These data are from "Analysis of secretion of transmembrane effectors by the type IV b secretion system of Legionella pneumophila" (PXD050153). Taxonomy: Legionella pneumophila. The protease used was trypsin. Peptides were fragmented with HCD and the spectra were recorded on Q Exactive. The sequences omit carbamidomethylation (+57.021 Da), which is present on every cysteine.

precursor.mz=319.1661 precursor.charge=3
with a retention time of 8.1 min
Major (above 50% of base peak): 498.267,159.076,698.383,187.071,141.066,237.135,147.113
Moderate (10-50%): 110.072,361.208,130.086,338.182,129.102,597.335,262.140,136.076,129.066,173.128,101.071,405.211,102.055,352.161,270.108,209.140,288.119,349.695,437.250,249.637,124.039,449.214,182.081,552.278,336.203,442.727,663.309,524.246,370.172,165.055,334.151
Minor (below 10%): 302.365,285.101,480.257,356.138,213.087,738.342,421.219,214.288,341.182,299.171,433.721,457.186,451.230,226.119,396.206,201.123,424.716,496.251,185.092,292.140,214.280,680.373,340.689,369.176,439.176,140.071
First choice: AGETVHVDK
Estimated confidence: 99%
Cleavages seen: 8 of 8; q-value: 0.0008; Source protein: ATP-dependent protease ATPase subunit HslU (hslU, Q5ZXU0); Position in protein: 412-420; Organism: Legionella pneumophila; Residues whose order the peaks leave open: none
Ion assignments: a2 (101.071), Imm-E (102.055), Imm-H (110.072), b2 (129.066), y1-H2O (129.102), y1-NH3 (130.086), y1 (147.113), int(GE-CO) (159.076), int(TV-CO) (173.128), int(GE) (187.071), int(TV) (201.123), int(VH-CO) (209.140), int(VH) (237.135), y4^2+ (249.637), y2 (262.140), int(GET-H2O) (270.108), int(GET) (288.119), y5^2+ (299.171), int(VHV) (336.203), int(TVH) (338.182), y6-H2O^2+ (340.689), y6-NH3^2+ (341.182), y6^2+ (349.695), int(HVD) (352.161), y3 (361.208), y7-H2O^2+ (405.211), y8-H2O^2+ (433.721), int(TVHV) (437.250), y8^2+ (442.727), int(VHVD) (451.230), y4-H2O (480.257), y4 (498.267), y5 (597.335), y6-H2O (680.373), y6 (698.383)